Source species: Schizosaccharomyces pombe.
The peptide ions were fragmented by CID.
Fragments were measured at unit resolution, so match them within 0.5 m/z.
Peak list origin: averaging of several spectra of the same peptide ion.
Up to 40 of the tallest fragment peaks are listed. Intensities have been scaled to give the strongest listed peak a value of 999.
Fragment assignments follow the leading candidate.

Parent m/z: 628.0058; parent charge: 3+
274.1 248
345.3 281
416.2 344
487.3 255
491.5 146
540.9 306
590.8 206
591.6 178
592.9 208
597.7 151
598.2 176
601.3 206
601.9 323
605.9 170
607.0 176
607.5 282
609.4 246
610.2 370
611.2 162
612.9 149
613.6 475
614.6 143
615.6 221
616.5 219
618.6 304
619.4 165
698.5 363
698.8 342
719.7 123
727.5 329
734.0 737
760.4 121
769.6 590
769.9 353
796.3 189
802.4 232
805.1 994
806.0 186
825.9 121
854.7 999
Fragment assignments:
| m/z | ion |
|---|---|
| 274.1 | y2 +VR |
| 345.3 | y3 +A |
| 416.2 | y4 +A |
| 487.3 | y5 +A |
| 802.4 | y8 +DEA |
| 491.5 | b9++ |
| 540.9 | b10++ +V |
| 598.2 | b11++ +D |
| 698.5 | b13++ +EA |
| 734.0 | b14++ +A |
| 769.6 | b15++ +A |
| 805.1 | b16++ +A |
| 854.7 | b17++ +V |
| 760.4 | b15-H2O++ |
First choice: RLPDSAIDLVDEAAAAVR
Confidence: strong
Other contenders: none in contention
PTMs: none
Elemental formula: C80H136N24O28
Calculated monoisotopic mass: 1880.9956 Da
Matched intensity: 49%
From protein: Heat shock protein 104 (hsp104, O94641)
Protein's organism: Schizosaccharomyces pombe
Order not fixed by the main ion series: R1-L9, E12-A13